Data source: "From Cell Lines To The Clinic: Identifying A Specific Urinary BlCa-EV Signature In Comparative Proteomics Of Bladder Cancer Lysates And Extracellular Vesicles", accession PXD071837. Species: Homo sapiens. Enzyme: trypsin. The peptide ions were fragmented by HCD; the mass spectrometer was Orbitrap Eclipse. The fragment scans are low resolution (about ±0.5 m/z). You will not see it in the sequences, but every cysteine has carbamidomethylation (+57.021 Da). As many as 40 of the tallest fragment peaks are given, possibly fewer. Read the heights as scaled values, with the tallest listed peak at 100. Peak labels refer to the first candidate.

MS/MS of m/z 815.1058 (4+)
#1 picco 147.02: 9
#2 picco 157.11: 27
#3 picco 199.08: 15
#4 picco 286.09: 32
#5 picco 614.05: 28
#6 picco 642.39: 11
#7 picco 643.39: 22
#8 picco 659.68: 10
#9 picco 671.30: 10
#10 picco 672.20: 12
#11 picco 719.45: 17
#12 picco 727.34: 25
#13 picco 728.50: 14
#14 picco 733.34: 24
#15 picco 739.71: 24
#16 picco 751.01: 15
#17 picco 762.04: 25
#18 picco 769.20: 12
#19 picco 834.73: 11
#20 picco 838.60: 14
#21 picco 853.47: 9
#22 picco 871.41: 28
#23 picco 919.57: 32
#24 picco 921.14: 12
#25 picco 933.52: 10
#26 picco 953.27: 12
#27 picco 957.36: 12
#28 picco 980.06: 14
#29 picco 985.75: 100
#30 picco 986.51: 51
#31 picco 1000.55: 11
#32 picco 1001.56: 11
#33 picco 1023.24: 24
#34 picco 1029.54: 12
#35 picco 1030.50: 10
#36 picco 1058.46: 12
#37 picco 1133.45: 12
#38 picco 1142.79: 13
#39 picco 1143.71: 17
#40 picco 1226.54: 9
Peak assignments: y1 at 147.02, b2-H2O at 157.11, b3-H2O at 286.09, y11^2 at 614.05, y12^2 at 642.39, y6 at 727.34, y6 13C at 728.50, y21^3 at 762.04, y8-H2O at 853.47, y8 at 871.41, y25^3 at 919.57, y17-H2O^2 at 921.14, y26^3 at 953.27, y27^3 at 985.75, y9 at 1000.55, y21^2 at 1142.79, y11 at 1226.54
Top candidate: SSEPTEDVEPKEAEDDDTGPEEGSPPKEEK
Probability: 0.90
Next best: none found
PTMs: none | Formula: C133H205N33O62 | Calculated monoisotopic mass: 3256.3903 Da | Bonds covered: 10 of 29 | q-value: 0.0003 | Protein: Trans-Golgi network integral membrane protein 2 (TGOLN2, O43493) | Location: 314-343 | Protein's organism: Homo sapiens | Observed mass: 3256.394 Da | Residues the ladder does not order: S1-E3, E6-E9, P10-T18, P20-E21, G23-S24, P25-E29